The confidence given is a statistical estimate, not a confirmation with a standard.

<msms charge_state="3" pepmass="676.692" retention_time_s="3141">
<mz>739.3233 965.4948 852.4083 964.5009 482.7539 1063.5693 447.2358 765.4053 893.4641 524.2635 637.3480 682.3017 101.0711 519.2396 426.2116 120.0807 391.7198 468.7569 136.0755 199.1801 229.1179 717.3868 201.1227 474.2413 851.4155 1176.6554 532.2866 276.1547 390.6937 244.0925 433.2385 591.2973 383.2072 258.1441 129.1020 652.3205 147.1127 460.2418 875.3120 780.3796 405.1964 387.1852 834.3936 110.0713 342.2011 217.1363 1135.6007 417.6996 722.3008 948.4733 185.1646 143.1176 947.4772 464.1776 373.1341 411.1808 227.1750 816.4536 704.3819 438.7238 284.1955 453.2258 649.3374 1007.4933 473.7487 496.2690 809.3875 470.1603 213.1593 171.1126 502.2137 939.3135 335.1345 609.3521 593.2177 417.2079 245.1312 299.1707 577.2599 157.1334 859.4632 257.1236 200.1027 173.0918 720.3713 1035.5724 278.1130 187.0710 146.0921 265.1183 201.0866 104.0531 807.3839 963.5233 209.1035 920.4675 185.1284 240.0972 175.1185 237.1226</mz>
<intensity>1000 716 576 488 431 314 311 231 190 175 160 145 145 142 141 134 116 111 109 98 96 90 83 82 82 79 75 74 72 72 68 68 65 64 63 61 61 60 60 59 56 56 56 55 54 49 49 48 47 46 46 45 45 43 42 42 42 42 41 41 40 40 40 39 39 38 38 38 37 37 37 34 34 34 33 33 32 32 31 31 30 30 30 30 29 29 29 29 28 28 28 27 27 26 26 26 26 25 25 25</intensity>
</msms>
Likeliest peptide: IMAHAIQQAVLLGYNEEK
Confidence in the match: 0.99
Elemental formula: C90H146N24O27S
Calculated mass: 2027.0510 Da
Share of listed intensity explained: 78%
Source protein: Uncharacterized protein LOC116290938 (LOC116290938, A0A6P8HMQ5)
Position in protein: 71-88
Residues whose order the peaks leave open: I1-M2, A3-H4
Assigned peaks: 101.0711 -> Imm-Q | 104.0531 -> Imm-M | 110.0713 -> Imm-H | 129.1020 -> y1-H2O | 136.0755 -> Imm-Y | 143.1176 -> int AV-CO | 147.1127 -> y1 | 157.1334 -> int AI-CO | 171.1126 -> int AV | 185.1284 -> int AI | 185.1646 -> int VL-CO | 199.1801 -> int LL-CO | 200.1027 -> int QA | 209.1035 -> int AH | 213.1593 -> int VL | 217.1363 -> a2 | 227.1750 -> int LL | 244.0925 -> int NE | 245.1312 -> b2 | 257.1236 -> int QQ | 258.1441 -> y2-H2O | 276.1547 -> y2 | 278.1130 -> int YN | 284.1955 -> int AVL | 299.1707 -> int QAV | 335.1345 -> int GYN | 373.1341 -> int NEE | 383.2072 -> b7++ | 387.1852 -> y3-H2O | 405.1964 -> y3 | 411.1808 -> int MAHA | 417.6996 -> y7-H2O++ | 438.7238 -> b8-NH3++ | 447.2358 -> b8++ | 453.2258 -> b4 | 464.1776 -> int GYNE | 473.7487 -> b9-H2O++ | 474.2413 -> b9-NH3++ | 482.7539 -> b9++ | 496.2690 -> a5 | 502.2137 -> y4-NH3 | 519.2396 -> y4 | 524.2635 -> b5 | 532.2866 -> b10++ | 609.3521 -> a6 | 637.3480 -> b6 | 682.3017 -> y5 | 722.3008 -> y6-NH3 | 739.3233 -> y6 | 765.4053 -> b7 | 834.3936 -> y7-H2O | 852.4083 -> y7 | 893.4641 -> b8 | 947.4772 -> b9-NH3 | 948.4733 -> y8-NH3 | 964.5009 -> b9 | 965.4948 -> y8 | 1035.5724 -> a10 | 1063.5693 -> b10 | 1135.6007 -> y10 | 1176.6554 -> b11

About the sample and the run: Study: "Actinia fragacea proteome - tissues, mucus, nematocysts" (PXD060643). Origin (species): Actinia fragacea. Recorded for this sample: extract: SDT buffer protein extract, trypsin digest. Protease: trypsin. Which instrument? Q Exactive HF.